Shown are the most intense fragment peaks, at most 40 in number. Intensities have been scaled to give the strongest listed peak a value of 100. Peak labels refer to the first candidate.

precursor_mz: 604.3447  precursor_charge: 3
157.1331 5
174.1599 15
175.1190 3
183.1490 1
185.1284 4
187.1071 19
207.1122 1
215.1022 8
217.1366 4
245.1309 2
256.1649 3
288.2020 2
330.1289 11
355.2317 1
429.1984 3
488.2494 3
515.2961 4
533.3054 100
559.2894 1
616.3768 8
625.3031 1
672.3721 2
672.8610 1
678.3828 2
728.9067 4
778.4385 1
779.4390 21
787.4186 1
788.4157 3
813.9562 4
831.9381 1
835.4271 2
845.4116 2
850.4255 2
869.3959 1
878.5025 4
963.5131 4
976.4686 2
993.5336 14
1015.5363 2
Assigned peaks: 157.1331 is a2 | 175.1190 is y1 | 185.1284 is b2 | 256.1649 is b3 | 288.2020 is y2 | 355.2317 is b4 | 672.3721 is y11^2 | 728.9067 is y12^2 | 778.4385 is y13^2 | 787.4186 is y6 | 813.9562 is y14^2 | 1015.5363 is y8
Best match: ALAVLAEKDLELEQLR, probability 0.90
PTMs: none
Molecular formula: C80H139N21O26
Mass error: -4.3 ppm
Bonds covered: 8 of 15
Protein match: GRIP and coiled-coil domain-containing protein 1 (Gcc1, G3GZ80)
Position in protein: 592-607
Species: Cricetulus griseus
Likely interfering peptide: DVDVYSQILR/2 at m/z 604.32, with 215.1022 is b2 | 330.1289 is b3 | 429.1984 is b4 | 616.3768 is y5 | 779.4390 is y6 | 993.5336 is y8

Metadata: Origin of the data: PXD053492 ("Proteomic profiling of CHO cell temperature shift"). The sample comes from Cricetulus griseus. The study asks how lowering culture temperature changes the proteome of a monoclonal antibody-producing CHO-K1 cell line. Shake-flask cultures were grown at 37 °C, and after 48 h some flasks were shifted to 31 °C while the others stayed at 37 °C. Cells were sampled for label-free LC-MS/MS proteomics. Recorded for this sample: strain: CHO-K1 (monoclonal antibody producing); material: cells; medium: SFM-II; treatment: 37 °C (no shift). The peptides result from digestion with trypsin. The fragmentation method was HCD, and the measurements were made on Orbitrap Eclipse.